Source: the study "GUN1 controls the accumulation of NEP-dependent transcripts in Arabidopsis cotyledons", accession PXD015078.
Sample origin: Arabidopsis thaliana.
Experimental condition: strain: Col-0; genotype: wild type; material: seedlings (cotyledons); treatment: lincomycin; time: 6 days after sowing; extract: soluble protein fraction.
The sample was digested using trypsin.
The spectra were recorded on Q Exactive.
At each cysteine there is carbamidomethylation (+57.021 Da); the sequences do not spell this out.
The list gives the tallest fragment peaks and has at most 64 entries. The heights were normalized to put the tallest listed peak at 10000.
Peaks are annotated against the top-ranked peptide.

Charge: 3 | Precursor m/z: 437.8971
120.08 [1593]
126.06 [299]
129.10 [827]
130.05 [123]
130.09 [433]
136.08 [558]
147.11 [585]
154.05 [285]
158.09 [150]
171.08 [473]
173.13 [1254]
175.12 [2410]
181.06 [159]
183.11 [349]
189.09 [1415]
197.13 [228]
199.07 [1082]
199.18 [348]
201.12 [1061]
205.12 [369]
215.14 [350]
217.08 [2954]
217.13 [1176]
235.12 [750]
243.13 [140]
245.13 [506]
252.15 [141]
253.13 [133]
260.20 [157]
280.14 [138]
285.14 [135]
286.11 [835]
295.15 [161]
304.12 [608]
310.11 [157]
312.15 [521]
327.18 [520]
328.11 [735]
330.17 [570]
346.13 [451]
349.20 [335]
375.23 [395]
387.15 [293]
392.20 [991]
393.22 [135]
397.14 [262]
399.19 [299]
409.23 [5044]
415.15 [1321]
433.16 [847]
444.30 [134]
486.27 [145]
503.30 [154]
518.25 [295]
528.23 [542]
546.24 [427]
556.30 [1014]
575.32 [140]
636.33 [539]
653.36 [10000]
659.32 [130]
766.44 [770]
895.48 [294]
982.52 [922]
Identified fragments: 175.12 = y1, 409.23 = y3, 205.12 = y3^2, 556.30 = y4, 653.36 = y5, 327.18 = y5^2, 766.44 = y6, 895.48 = y7, 982.52 = y8, 201.12 = b2, 330.17 = b3, 546.24 = b5, 659.32 = b6, 158.09 = y1-NH3, 295.15 = y2-NH3, 392.20 = y3-NH3, 636.33 = y5-NH3, 183.11 = b2-H2O, 399.19 = b4-H2O, 528.23 = b5-H2O, 173.13 = a2, 518.25 = a5, 189.09 = internal SE-CO, 199.07 = internal SE-H2O, 215.14 = internal EI-CO, 217.08 = internal SE, 217.13 = internal PF-CO, 235.12 = internal PH, 243.13 = internal EI, 245.13 = internal PF, 286.11 = internal SES-H2O, 304.12 = internal SES, 328.11 = internal ESE-H2O, 346.13 = internal ESE, 433.16 = internal SESE, 120.08 = immonium F
Candidates:
* ISESEIPFPHR (0.99)
Mods: none
Precursor error: +5.8 ppm
Backbone bonds with an ion: 8 of 10
Precursor neutral mass: 1310.669 Da
Order taken from the database: I1-S2, P9-H10